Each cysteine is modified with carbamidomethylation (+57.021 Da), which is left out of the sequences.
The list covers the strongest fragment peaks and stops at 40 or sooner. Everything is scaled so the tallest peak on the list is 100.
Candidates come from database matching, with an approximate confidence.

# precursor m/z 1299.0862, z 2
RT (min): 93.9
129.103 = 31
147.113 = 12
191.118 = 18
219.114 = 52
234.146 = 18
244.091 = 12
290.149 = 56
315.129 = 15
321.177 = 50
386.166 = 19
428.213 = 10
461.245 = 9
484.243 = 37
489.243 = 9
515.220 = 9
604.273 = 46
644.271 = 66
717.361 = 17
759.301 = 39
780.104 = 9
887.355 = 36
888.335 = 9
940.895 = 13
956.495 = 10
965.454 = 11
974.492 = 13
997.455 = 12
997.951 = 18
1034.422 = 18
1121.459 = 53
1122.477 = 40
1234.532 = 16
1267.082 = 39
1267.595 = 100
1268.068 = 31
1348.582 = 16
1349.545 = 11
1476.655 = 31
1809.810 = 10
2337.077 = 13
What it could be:
1) AFAAGADIKEM(ox)QNLSFQDCYSSK: 99%
Theoretical neutral mass: 2596.1574 Da
Precursor mass error: +0.2 ppm
Backbone bonds with an ion: 18 of 22
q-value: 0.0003
Protein: Enoyl-CoA hydratase, mitochondrial (ECHS1, P30084)
Location: 93-115
Neutral mass: 2596.158 Da
Order taken from the database: A1-F2, A4-A6, K9-E10
Peaks accounted for:
147.113,y1
234.146,y2
321.177,y3
484.243,y4
644.271,y5
759.301,y6
887.355,y7
1034.422,y8
1121.459,y9
1234.532,y10
1348.582,y11
1476.655,y12
940.895,y15 2+
997.455,y16 2+
219.114,b2
290.149,b3
489.243,b6
604.273,b7
717.361,b8
974.492,b10
129.103,y1-H2O
965.454,y16-CH4SO 2+
956.495,b10-H2O
191.118,a2
1267.082,precursor-CH4SO 2+
244.091,internal-QD
315.129,internal-AGAD
997.951,y16 2+ iso1
1267.595,precursor-CH4SO 2+ iso1

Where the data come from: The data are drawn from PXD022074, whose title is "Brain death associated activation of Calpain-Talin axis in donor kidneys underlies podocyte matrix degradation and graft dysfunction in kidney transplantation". The sample was obtained from Homo sapiens. Sample details: run type: fraction series; material: kidney cortex biopsy, pooled; fraction: gel slice 18. The proteins were cleaved with trypsin. The mass spectrometer was Q Exactive HF.